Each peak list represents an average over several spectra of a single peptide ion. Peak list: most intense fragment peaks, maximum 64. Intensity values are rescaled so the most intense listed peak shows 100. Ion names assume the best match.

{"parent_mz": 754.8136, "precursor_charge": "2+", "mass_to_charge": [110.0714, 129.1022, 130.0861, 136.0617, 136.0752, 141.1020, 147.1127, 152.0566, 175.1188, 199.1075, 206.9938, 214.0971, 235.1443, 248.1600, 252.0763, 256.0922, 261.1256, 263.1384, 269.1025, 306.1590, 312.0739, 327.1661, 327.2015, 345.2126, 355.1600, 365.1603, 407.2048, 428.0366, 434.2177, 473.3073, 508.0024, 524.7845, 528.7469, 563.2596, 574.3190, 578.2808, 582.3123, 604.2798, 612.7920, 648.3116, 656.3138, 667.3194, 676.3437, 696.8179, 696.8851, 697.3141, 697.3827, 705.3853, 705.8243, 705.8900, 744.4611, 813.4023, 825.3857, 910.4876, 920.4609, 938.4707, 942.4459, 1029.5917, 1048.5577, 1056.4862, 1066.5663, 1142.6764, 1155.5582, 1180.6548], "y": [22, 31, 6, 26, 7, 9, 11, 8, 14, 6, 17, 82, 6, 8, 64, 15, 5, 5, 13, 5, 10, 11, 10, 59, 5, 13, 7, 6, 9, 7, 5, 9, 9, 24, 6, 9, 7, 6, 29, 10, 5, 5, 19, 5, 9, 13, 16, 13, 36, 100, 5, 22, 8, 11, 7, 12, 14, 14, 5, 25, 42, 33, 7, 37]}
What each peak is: 110.0714 -> imm H, 175.1188 -> y1+, 256.0922 -> b3-H3PO4+, 306.1590 -> y2+, 355.1600 -> b4-H3PO4+, 407.2048 -> y6++, 434.2177 -> y3+, 528.7469 -> y8++, 563.2596 -> y4+, 578.2808 -> y9++, 612.7920 -> y10-H3PO4++, 648.3116 -> y11-H3PO4++, 676.3437 -> y5+, 705.8243 -> precursor-H3PO4++, 813.4023 -> y6+, 942.4459 -> y7+, 1056.4862 -> y8+, 1155.5582 -> y9+
Assignment: DAS[+79.9663]VNEHIEQMR (0.99)
Matched intensity: 26%
Bonds covered: 9 of 11

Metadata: Sample origin: Escherichia coli. Ion dissociation was performed by HCD.